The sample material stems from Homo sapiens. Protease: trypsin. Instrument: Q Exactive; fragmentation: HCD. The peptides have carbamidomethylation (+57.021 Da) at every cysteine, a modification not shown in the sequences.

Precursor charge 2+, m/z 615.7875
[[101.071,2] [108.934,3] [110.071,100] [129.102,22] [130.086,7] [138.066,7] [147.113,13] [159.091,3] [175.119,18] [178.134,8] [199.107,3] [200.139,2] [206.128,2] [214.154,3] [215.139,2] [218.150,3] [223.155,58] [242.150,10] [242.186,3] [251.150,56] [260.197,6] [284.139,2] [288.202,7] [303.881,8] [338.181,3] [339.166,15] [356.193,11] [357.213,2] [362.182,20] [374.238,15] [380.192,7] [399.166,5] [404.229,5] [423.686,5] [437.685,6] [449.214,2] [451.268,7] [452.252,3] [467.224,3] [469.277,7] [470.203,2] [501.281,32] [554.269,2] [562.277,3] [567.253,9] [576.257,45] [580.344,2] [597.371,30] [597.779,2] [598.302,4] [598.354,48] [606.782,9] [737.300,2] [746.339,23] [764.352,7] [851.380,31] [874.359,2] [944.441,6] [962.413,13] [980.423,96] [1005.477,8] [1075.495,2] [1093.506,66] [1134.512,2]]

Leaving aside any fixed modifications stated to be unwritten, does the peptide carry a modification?
Yes. What should be reported: oxidation on W5.

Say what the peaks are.
175.119 → y1
562.277 → y4
764.352 → y5
851.380 → y6
980.423 → y7
1093.506 → y8
251.150 → b2
380.192 → b3
467.224 → b4
962.413 → y7-H2O
1075.495 → y8-H2O
362.182 → b3-H2O
449.214 → b4-H2O
223.155 → a2
606.782 → prec-H2O(2+)
101.071 → Imm-Q
110.071 → Imm-H
159.091 → Imm-W

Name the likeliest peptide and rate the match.
HLESW(ox)CVQR
Conf.: highly likely, 90%

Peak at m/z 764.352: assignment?
It is y5 at m/z 764.352: the last 5 residues (WCVQR), charge 1+.

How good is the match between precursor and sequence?
With a calculated m/z of 615.7878, the error comes to -0.6 ppm.

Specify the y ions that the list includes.
y1, y4, y5, y6, y7 and y8.